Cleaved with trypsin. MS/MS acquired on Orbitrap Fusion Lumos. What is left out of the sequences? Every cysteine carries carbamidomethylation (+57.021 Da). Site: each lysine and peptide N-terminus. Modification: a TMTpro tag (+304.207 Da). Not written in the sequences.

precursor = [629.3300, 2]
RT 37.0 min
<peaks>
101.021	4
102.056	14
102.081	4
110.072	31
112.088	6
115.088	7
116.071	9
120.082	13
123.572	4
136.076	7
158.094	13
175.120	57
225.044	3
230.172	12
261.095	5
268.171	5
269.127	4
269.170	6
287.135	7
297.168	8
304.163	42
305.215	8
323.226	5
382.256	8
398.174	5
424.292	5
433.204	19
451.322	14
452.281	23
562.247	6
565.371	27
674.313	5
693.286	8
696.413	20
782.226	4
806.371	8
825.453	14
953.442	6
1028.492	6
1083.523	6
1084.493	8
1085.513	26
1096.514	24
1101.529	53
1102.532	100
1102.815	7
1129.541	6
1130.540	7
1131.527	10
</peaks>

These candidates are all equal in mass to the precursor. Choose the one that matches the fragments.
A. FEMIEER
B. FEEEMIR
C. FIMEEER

Answer: C
Ion matches (b and y): 7 for A, 4 for B and 11 for C.

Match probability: 0.98
Annotation:
175.12  y1
304.16  y2
433.20  y3
562.25  y4
693.29  y5
806.37  y6
452.28  b1
565.37  b2
696.41  b3
825.45  b4
1083.52  b6
158.09  y1-NH3
287.14  y2-NH3
424.29  a1
102.06  imm E
112.09  imm R-NH3
120.08  imm F
305.22  cleaved tag